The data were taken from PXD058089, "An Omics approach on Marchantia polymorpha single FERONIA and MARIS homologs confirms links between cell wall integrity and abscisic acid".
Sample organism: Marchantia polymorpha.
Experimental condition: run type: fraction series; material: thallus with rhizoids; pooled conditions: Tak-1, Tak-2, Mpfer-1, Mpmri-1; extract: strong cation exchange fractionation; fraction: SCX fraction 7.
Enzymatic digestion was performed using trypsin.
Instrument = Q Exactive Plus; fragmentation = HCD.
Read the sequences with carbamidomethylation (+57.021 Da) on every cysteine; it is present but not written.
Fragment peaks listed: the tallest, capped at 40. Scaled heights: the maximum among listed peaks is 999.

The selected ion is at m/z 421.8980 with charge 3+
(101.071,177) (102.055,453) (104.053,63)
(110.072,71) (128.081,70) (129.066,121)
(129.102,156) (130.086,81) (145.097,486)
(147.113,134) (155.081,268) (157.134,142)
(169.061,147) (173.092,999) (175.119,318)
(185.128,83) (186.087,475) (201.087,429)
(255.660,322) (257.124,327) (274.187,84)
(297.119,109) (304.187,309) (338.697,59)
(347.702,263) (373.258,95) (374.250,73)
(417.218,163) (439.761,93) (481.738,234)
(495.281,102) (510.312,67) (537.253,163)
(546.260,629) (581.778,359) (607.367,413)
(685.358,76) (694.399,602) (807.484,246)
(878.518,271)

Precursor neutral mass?
With 1.00728 as the proton mass, (m/z − 1.00728) × 3 = 1262.672 Da.

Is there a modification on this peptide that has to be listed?
No, none to report.

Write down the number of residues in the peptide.
The peptide has 12 residues.

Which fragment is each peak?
{"y1 +R": 175.119, "y2 +V": 274.187, "y3 +V": 373.258, "y4 +H": 510.312, "y4(2+)": 255.660, "y5 +P": 607.367, "y5(2+)": 304.187, "y6 +S": 694.399, "y6(2+)": 347.702, "y7 +I": 807.484, "y8 +A": 878.518, "y8(2+)": 439.761, "b2 +AE": 201.087, "y6-18(2+)": 338.697, "y9-17(2+)": 495.281, "a2": 173.092, "int(AI-28)": 157.134, "int(AI)": 185.128, "int(GQ)": 186.087, "int(GQA)": 257.124, "imm. Q": 101.071, "imm. E": 102.055, "imm. H": 110.072}

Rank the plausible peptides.
AEGQAISPHVVR (99%)